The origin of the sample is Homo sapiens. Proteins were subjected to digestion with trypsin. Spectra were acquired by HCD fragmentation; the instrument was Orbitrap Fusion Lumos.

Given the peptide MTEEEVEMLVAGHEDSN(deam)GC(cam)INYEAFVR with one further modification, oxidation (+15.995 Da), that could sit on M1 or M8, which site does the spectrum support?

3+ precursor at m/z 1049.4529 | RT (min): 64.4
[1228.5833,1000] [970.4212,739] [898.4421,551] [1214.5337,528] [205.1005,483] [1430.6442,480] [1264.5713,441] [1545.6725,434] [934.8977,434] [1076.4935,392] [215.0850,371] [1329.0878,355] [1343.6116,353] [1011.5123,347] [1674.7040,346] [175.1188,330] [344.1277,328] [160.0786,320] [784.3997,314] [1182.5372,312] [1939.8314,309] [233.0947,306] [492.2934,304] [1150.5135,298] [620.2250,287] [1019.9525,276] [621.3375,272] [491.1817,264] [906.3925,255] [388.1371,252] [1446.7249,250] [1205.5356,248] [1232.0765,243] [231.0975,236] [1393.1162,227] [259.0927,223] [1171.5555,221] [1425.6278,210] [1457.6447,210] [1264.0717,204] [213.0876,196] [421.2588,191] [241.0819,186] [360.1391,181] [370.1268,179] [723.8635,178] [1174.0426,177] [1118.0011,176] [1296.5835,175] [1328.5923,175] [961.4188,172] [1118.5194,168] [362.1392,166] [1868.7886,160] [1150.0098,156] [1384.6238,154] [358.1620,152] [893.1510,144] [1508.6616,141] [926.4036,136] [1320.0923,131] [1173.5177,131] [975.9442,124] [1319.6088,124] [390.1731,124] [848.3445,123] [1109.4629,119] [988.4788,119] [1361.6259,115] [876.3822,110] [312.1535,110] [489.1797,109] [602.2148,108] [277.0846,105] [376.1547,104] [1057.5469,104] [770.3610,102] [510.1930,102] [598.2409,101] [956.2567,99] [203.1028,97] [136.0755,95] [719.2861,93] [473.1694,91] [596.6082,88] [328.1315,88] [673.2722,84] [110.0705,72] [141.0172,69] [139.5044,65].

On the basis of b2 at 233.0947, b5 at 620.2250 and y21++ at 1214.5337, the site that fits is M8, not M1. Site = M8; peptide = MTEEEVEM(ox)LVAGHEDSN(deam)GC(cam)INYEAFVR.

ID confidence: 99%
Explained peaks: 110.0705 is Imm-H, 136.0755 is Imm-Y, 175.1188 is y1, 203.1028 is int. TE-CO, 205.1005 is a2, 213.0876 is int. TE-H2O, 215.0850 is b2-H2O, 231.0975 is int. TE, 233.0947 is b2, 241.0819 is int. EE-H2O, 259.0927 is int. EE, 277.0846 is int. EM(ox), 344.1277 is b3-H2O, 358.1620 is int. EEV, 360.1391 is int. TEE, 362.1392 is b3, 370.1268 is int. EEE-H2O, 376.1547 is int. VEM(ox), 388.1371 is int. EEE, 390.1731 is int. EM(ox)L, 421.2588 is y3, 473.1694 is b4-H2O, 491.1817 is b4, 492.2934 is y4, 602.2148 is b5-H2O, 620.2250 is b5, 621.3375 is y5, 719.2861 is b6, 784.3997 is y6, 848.3445 is b7, 898.4421 is y7, 906.3925 is y15++, 934.8977 is y16++, 961.4188 is y17-H2O++, 970.4212 is y17++, 1019.9525 is y18++, 1076.4935 is y19++, 1150.0098 is y20++, 1150.5135 is y20++ isotope, 1171.5555 is y9, 1182.5372 is y21-CH4SO++, 1205.5356 is y21-H2O++, 1214.5337 is y21++, 1228.5833 is y10, 1232.0765 is y22-CH4SO++, 1264.0717 is y22++, 1264.5713 is y22++ isotope, 1296.5835 is y23-CH4SO++, 1320.0923 is y23-NH3++, 1328.5923 is y23++, 1329.0878 is y23++ isotope, 1343.6116 is y11, 1393.1162 is y24++, 1425.6278 is y25-CH4SO++, 1430.6442 is y12, 1457.6447 is y25++, 1545.6725 is y13, 1674.7040 is y14, 1868.7886 is y16, 1939.8314 is y17